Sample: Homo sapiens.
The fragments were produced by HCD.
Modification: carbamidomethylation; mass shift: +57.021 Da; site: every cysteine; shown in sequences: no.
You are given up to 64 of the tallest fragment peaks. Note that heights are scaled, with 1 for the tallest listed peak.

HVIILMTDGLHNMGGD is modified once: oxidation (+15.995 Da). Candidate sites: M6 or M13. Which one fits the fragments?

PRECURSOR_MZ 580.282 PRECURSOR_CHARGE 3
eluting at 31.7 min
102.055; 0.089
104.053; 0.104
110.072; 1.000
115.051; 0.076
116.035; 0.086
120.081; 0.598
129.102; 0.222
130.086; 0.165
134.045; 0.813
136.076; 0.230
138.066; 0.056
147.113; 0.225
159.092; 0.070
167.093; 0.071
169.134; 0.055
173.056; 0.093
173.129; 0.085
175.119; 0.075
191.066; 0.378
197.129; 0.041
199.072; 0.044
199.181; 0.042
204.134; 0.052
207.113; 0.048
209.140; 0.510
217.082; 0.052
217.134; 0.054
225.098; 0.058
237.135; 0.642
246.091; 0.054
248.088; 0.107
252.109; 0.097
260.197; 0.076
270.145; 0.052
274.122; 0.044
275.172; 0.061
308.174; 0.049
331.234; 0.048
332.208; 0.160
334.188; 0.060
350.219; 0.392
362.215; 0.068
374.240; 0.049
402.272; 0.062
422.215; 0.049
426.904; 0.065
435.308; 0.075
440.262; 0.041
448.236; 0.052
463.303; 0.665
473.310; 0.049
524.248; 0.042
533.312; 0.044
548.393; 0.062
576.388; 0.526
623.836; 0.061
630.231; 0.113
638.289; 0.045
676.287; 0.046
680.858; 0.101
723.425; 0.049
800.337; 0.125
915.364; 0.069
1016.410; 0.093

y6 at 630.231, b12^2 at 680.858 and y8 at 800.337: consistent with M6, not with M13. M6 is the site: HVIILM[Oxidation]TDGLHNMGGD.

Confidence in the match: confident
Matched peaks: Imm-M (104.053), Imm-H (110.072), internal GG (115.051), y1-H2O (116.035), y1 (134.045), y2-H2O (173.056), y2 (191.066), internal TD-H2O (199.072), a2 (209.140), internal TD (217.082), b2 (237.135), internal NM (246.091), y3 (248.088), internal HN (252.109), internal GLH (308.174), b3-H2O (332.208), b3 (350.219), b6^2 (362.215), internal GLHN (422.215), a4 (435.308), b4 (463.303), a5 (548.393), b5 (576.388), b11^2 (623.836), y6 (630.231), b12^2 (680.858), b6 (723.425), y8 (800.337), y9 (915.364), y10 (1016.410)
Probably mixed in: NFHNYFGGSEIVVAGK/3 at m/z 580.29, with y1 (147.113), y2 (204.134), y3 (275.172), y4 (374.240), y5 (473.310), b5 (676.287)